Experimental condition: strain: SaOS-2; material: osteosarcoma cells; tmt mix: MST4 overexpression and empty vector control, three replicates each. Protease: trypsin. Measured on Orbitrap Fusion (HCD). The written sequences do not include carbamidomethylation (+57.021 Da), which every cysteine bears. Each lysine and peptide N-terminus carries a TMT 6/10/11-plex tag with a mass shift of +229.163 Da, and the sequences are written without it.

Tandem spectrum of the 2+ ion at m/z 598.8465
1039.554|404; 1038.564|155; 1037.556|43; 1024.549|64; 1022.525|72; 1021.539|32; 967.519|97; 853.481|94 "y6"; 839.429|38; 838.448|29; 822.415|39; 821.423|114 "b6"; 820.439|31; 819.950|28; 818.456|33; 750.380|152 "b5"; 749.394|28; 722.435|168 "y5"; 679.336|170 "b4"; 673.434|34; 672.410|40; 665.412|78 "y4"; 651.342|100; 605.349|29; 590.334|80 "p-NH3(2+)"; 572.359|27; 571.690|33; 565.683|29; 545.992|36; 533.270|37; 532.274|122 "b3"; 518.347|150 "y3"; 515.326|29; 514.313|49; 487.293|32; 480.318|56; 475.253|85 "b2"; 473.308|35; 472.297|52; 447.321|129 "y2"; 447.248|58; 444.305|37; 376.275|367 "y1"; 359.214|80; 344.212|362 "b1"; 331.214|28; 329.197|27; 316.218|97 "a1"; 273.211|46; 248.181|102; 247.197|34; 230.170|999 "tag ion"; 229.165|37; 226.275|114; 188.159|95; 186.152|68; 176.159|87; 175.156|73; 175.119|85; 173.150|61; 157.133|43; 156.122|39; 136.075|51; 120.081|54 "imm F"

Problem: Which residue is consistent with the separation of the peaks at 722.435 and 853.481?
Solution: Delta = 131.046; match: methionine (M) (residue mass 131.040).

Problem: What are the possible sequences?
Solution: NMGFAAK
Posterior probability: 99%
Alternatives: n/a

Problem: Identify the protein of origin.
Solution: Charged multivesicular body protein 4c (CHMP4C, Q96CF2), residues 108 to 114.

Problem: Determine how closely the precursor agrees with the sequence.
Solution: Taking 598.8467 as the calculated m/z, the error equals -0.4 ppm.

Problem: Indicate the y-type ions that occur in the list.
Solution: y1, y2, y3, y4, y5 and y6.

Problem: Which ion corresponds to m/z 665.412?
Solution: m/z 665.412 corresponds to y4, i.e. the last 4 residues (FAAK), charge 1+.